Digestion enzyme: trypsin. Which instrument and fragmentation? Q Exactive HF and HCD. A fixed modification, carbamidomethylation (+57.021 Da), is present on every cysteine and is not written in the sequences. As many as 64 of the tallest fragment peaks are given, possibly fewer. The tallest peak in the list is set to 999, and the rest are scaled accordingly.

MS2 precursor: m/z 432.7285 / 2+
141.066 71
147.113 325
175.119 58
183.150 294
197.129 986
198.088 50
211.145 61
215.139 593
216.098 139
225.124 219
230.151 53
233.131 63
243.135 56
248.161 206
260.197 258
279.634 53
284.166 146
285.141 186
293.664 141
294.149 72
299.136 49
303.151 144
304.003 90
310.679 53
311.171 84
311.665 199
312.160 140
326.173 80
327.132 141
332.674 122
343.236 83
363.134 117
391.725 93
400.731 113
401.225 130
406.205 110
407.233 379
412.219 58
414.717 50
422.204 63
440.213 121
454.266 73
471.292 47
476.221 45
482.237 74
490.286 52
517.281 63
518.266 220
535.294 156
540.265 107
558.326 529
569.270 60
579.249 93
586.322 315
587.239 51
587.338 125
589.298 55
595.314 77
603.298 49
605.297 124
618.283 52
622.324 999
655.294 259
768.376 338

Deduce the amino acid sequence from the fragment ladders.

From precursor m/z 432.7285 and charge 2+, the neutral mass comes to 863.442 Da.

From a start of water plus a proton (19.018), the y ions read from the C-terminal end:
y1 147.113: +128.095 = K
y2 260.197: +113.084 = L/I
y3 407.233: +147.036 = M(+15.99)
y4 535.294: +128.061 = Q
y5 622.324: +87.030 = S
Taking the last y ion from MH+ leaves 242.13 = a gap that could be E + L/I, or K + N

Combined: <242.13>SQM(+15.99)LK. These steps give only the mass of each gap. L = Leu or Ile.

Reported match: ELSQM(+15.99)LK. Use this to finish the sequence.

242.13 = EL (calculated 242.127)
Whole peptide: calculated 863.442 Da, measured 863.442.

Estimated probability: 0.99
Identified fragments: 147.113 (y1), 260.197 (y2), 407.233 (y3), 535.294 (y4), 622.324 (y5), 311.665 (y5++), 243.135 (b2), 343.236 (y3-CH4SO), 471.292 (y4-CH4SO), 517.281 (y4-H2O), 518.266 (y4-NH3), 558.326 (y5-CH4SO), 605.297 (y5-NH3), 303.151 (y5-NH3++), 225.124 (b2-H2O), 440.213 (b4-H2O), 215.139 (a2), 400.731 (parent-CH4SO++), 363.134 (int SQM(+15.99)), 476.221 (int LSQM(+15.99))